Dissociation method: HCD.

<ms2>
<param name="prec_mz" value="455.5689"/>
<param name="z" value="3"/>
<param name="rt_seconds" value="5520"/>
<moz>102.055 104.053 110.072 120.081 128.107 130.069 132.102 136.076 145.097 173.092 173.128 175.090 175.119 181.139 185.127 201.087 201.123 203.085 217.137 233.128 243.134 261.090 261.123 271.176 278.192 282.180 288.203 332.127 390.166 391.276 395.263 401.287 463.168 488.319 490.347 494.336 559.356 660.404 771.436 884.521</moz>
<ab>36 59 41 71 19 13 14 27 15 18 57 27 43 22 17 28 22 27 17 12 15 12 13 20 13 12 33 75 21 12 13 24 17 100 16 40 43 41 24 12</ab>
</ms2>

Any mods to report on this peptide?
Nope.

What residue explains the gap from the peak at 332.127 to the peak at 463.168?
The separation is 131.041, consistent with methionine (M) at residue mass 131.040.

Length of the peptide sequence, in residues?
It contains 12 residues.

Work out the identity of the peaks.
175.119: y1, 288.203: y2, 401.287: y3, 488.319: y4, 559.356: y5, 660.404: y6, 203.085: b2, 332.127: b3, 463.168: b4, 271.176: y2-NH3, 771.436: y7-H2O, 884.521: y8-H2O, 175.090: a2, 145.097: internal-TA-CO, 173.092: internal-TA, 173.128: internal-SI-CO, 201.087: internal-AE, 201.123: internal-SI, 243.134: internal-LE, 261.090: internal-EM, 102.055: imm. E, 104.053: imm. M

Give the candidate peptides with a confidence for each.
MAEMLETASILR
Chance of being right: 0.99